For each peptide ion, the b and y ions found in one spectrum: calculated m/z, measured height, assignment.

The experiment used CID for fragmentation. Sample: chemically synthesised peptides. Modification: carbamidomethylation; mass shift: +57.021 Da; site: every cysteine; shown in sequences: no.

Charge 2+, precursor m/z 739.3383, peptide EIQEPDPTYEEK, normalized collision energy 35
243.134  1 (b2)
276.155  1 (y2)
371.193  3 (b3)
383.685  1 (y6^2+)
405.198  4 (y3)
441.198  1 (y7^2+)
489.724  6 (y8^2+)
500.235  10 (b4)
554.246  1 (y9^2+)
568.261  3 (y4)
597.288  1 (b5)
618.275  17 (y10^2+)
669.309  1 (y5)
674.817  1 (y11^2+)
712.315  2 (b6)
766.362  15 (y6)
809.368  1 (b7)
881.389  3 (y7)
910.415  1 (b8)
978.441  100 (y8)
1073.479  2 (b9)
1107.484  16 (y9)
1202.521  1 (b10)
1235.543  2 (y10)
1331.564  1 (b11)

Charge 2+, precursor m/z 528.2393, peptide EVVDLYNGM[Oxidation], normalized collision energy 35
166.053  24 (y1)
223.075  14 (y2)
229.118  2 (b2)
328.187  3 (b3)
337.118  6 (y3)
443.214  5 (b4)
500.181  100 (y4)
556.298  1 (b5)
613.265  3 (y5)
719.361  6 (b6)
728.292  9 (y6)
827.360  3 (y7)
833.404  4 (b7)
890.425  25 (b8)
926.429  1 (y8)

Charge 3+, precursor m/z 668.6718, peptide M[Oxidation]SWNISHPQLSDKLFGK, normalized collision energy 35
204.134  1 (y2)
235.075  6 (b2)
351.203  3 (y3)
354.208  2 (y6^2+)
421.154  11 (b3)
436.690  3 (b7^2+)
454.266  2 (y8^2+)
464.287  5 (y4)
485.216  2 (b8^2+)
518.295  6 (y9^2+)
535.197  5 (b4)
549.245  4 (b9^2+)
566.822  46 (y10^2+)
592.382  13 (y5)
605.787  7 (b10^2+)
635.351  31 (y11^2+)
648.281  23 (b5)
649.303  12 (b11^2+)
678.867  38 (y12^2+)
706.817  4 (b12^2+)
707.409  4 (y6)
735.313  33 (b6)
735.409  33 (y13^2+)
770.864  5 (b13^2+)
792.431  100 (y14^2+)
794.441  11 (y7)
827.406  4 (b14^2+)
872.372  14 (b7)
885.470  96 (y15^2+)
900.941  6 (b15^2+)
907.525  7 (y8)
928.986  24 (y16^2+)
929.451  33 (b16^2+)
969.425  1 (b8)
1035.583  2 (y9)
1097.483  1 (b9)
1132.636  11 (y10)
1210.567  1 (b10)
1269.695  1 (y11)
1297.599  1 (b11)
1356.727  1 (y12)
1469.811  1 (y13)
1653.805  1 (b14)

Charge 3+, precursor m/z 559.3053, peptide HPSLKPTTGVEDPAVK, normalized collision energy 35
161.579  1 (b3^2+)
218.121  2 (b4^2+)
235.119  20 (b2)
246.181  4 (y2)
282.169  1 (b5^2+)
317.218  2 (y3)
322.151  1 (b3)
330.695  3 (b6^2+)
379.208  1 (y7^2+)
381.219  4 (b7^2+)
407.719  1 (y8^2+)
414.271  100 (y4)
435.235  3 (b4)
458.243  5 (y9^2+)
460.253  7 (b9^2+)
508.767  3 (y10^2+)
509.788  10 (b10^2+)
529.298  22 (y5)
557.293  1 (y11^2+)
563.330  6 (b5)
574.309  2 (b11^2+)
621.340  6 (y12^2+)
631.822  99 (b12^2+)
658.341  11 (y6)
660.383  5 (b6)
677.882  8 (y13^2+)
680.349  4 (b13^2+)
715.867  12 (b14^2+)
721.398  58 (y14^2+)
757.409  5 (y7)
761.430  5 (b7)
765.402  6 (b15^2+)
769.925  70 (y15^2+)
814.430  10 (y8)
862.478  1 (b8)
915.478  4 (y9)
919.500  1 (b9)
1016.526  1 (y10)
1018.568  1 (b10)
1113.579  5 (y11)
1147.611  1 (b11)
1262.638  1 (b12)

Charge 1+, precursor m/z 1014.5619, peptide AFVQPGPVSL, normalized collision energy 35
318.181  1 (b3)
318.202  1 (y3)
415.255  3 (y4)
446.240  1 (b4)
472.277  2 (y5)
543.293  1 (b5)
569.329  100 (y6)
600.314  2 (b6)
697.367  8 (b7)
697.388  8 (y7)
796.435  14 (b8)
796.456  14 (y8)
883.467  9 (b9)
943.525  1 (y9)

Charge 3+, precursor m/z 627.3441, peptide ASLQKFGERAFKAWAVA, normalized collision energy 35
189.123  3 (y2)
260.160  2 (y3)
272.160  2 (b3)
338.195  1 (b6^2+)
366.706  1 (b7^2+)
400.219  11 (b4)
431.227  1 (b8^2+)
432.242  1 (y8^2+)
446.240  4 (y4)
509.277  6 (b9^2+)
510.293  12 (y9^2+)
517.277  4 (y5)
528.314  10 (b5)
544.796  28 (b10^2+)
574.814  74 (y10^2+)
618.330  55 (b11^2+)
645.372  2 (y6)
675.382  10 (b6)
676.859  54 (y12^2+)
682.378  35 (b12^2+)
717.896  30 (b13^2+)
740.907  43 (y13^2+)
792.440  3 (y7)
804.936  47 (y14^2+)
810.936  56 (b14^2+)
846.454  100 (b15^2+)
861.446  33 (b8)
861.478  33 (y15^2+)
863.477  5 (y8)
895.989  34 (b16^2+)
904.994  7 (y16^2+)
1017.548  2 (b9)
1088.585  1 (b10)
1148.621  1 (y10)
1205.643  1 (y11)
1235.653  2 (b11)
1352.711  1 (y12)
1363.748  1 (b12)

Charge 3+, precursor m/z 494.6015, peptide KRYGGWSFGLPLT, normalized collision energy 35
143.105  1 (b2^2+)
233.150  1 (y2)
253.148  1 (b4^2+)
281.658  1 (b5^2+)
285.203  1 (b2)
330.202  15 (y3)
374.698  4 (b6^2+)
418.214  6 (b7^2+)
443.286  1 (y4)
448.267  1 (b3)
491.748  1 (b8^2+)
500.308  1 (y5)
505.288  1 (b4)
520.259  2 (b9^2+)
576.801  65 (b10^2+)
625.327  9 (b11^2+)
647.376  1 (y6)
677.351  1 (y12^2+)
681.870  100 (b12^2+)
734.408  1 (y7)
748.389  2 (b6)
835.421  1 (b7)
920.488  1 (y8)
982.489  1 (b8)
1039.511  1 (b9)
1152.595  1 (b10)

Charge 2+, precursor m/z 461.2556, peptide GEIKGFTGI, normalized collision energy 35
132.102  3 (y1)
187.071  34 (b2)
189.123  37 (y2)
214.629  1 (b4^2+)
243.140  1 (b5^2+)
290.171  29 (y3)
300.155  22 (b3)
368.224  13 (y7^2+)
395.708  5 (b8^2+)
428.250  18 (b4)
432.745  2 (y8^2+)
437.239  3 (y4)
485.272  3 (b5)
494.261  27 (y5)
622.356  58 (y6)
632.340  36 (b6)
733.388  71 (b7)
735.440  100 (y7)
790.409  61 (b8)
864.483  1 (y8)

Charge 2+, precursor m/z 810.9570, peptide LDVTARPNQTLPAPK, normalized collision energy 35
244.166  12 (y2)
315.203  2 (y3)
328.187  1 (b3)
377.727  1 (y7^2+)
412.255  27 (y4)
429.234  1 (b4)
434.238  1 (b8^2+)
434.748  1 (y8^2+)
483.274  1 (y9^2+)
498.267  1 (b9^2+)
500.271  1 (b5)
525.340  4 (y5)
548.791  3 (b10^2+)
561.325  1 (y10^2+)
596.844  4 (y11^2+)
605.333  5 (b11^2+)
626.387  3 (y6)
647.367  2 (y12^2+)
653.859  2 (b12^2+)
656.373  9 (b6)
689.378  3 (b13^2+)
696.902  100 (y13^2+)
753.425  2 (b7)
754.415  4 (y14^2+)
754.446  4 (y7)
867.468  3 (b8)
868.489  1 (y8)
965.541  11 (y9)
995.527  3 (b9)
1096.575  7 (b10)
1121.643  2 (y10)
1192.680  3 (y11)
1209.659  63 (b11)
1293.727  1 (y12)
1306.711  1 (b12)
1377.749  42 (b13)
1392.796  1 (y13)
1474.801  1 (b14)

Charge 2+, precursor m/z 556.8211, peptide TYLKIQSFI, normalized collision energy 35
265.118  43 (b2)
279.170  10 (y2)
310.194  1 (b5^2+)
366.202  18 (y3)
368.224  1 (y6^2+)
374.224  1 (b6^2+)
378.202  16 (b3)
417.740  2 (b7^2+)
491.274  50 (b8^2+)
494.261  8 (y4)
506.297  9 (b4)
607.345  9 (y5)
619.381  10 (b5)
735.440  32 (y6)
747.440  47 (b6)
834.472  20 (b7)
848.524  100 (y7)
981.540  30 (b8)
1011.587  1 (y8)

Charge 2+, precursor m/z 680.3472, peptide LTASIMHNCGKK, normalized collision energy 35
215.139  5 (b2)
275.208  9 (y2)
286.176  2 (b3)
332.229  6 (y3)
372.185  2 (y6^2+)
373.208  10 (b4)
486.292  12 (b5)
492.260  13 (y4)
494.247  9 (y8^2+)
537.763  29 (y9^2+)
543.247  4 (b10^2+)
573.281  50 (y10^2+)
606.303  57 (y5)
607.294  45 (b11^2+)
617.333  14 (b6)
623.805  29 (y11^2+)
743.362  76 (y6)
754.392  27 (b7)
868.435  16 (b8)
874.402  100 (y7)
987.486  34 (y8)
1028.465  11 (b9)
1074.518  15 (y9)
1085.487  23 (b10)
1145.555  16 (y10)
1213.582  30 (b11)
1246.603  1 (y11)

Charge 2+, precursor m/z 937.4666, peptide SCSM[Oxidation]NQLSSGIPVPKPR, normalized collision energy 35
272.172  3 (y2)
335.102  1 (b3)
400.267  2 (y3)
432.277  1 (y8^2+)
482.137  1 (b4)
497.319  38 (y4)
519.309  1 (y10^2+)
596.180  4 (b5)
596.388  4 (y5)
693.441  100 (y6)
696.902  1 (y13^2+)
724.239  3 (b6)
770.419  1 (y14^2+)
806.525  5 (y7)
813.935  9 (y15^2+)
837.323  4 (b7)
850.411  1 (b16^2+)
863.546  13 (y8)
924.355  2 (b8)
950.578  12 (y9)
1011.387  1 (b9)
1037.610  26 (y10)
1068.408  2 (b10)
1150.694  15 (y11)
1181.493  11 (b11)
1278.545  5 (b12)
1278.753  5 (y12)
1377.614  8 (b13)
1392.796  3 (y13)
1474.667  1 (b14)
1539.831  1 (y14)
1602.761  2 (b15)
1626.863  1 (y15)
1699.814  1 (b16)

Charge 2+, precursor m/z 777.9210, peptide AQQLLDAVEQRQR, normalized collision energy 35
303.178  7 (y2)
328.162  14 (b3)
408.228  4 (y6^2+)
441.246  12 (b4)
443.746  100 (y7^2+)
459.279  5 (y3)
501.260  9 (y8^2+)
554.330  11 (b5)
587.337  42 (y4)
614.344  11 (y10^2+)
669.357  20 (b6)
678.373  10 (y11^2+)
716.380  10 (y5)
740.394  8 (b7)
742.402  16 (y12^2+)
815.448  6 (y6)
839.462  7 (b8)
886.485  96 (y7)
968.505  9 (b9)
1001.512  8 (y8)
1096.563  2 (b10)
1114.596  4 (y9)
1227.680  2 (y10)
1252.664  8 (b11)
1355.739  1 (y11)
1380.723  16 (b12)

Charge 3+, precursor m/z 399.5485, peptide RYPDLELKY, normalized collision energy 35
182.081  37 (y1)
209.116  1 (b3^2+)
212.134  2 (y3^2+)
266.629  7 (b4^2+)
276.655  12 (y4^2+)
310.176  11 (y2)
320.172  12 (b2)
323.171  32 (b5^2+)
333.197  20 (y5^2+)
387.693  94 (b6^2+)
390.711  6 (y6^2+)
417.224  1 (b3)
423.260  100 (y3)
439.237  10 (y7^2+)
444.235  7 (b7^2+)
508.282  89 (b8^2+)
520.769  2 (y8^2+)
532.251  54 (b4)
552.303  49 (y4)
645.336  20 (b5)
665.387  4 (y5)
774.378  2 (b6)
780.414  1 (y6)
887.462  8 (b7)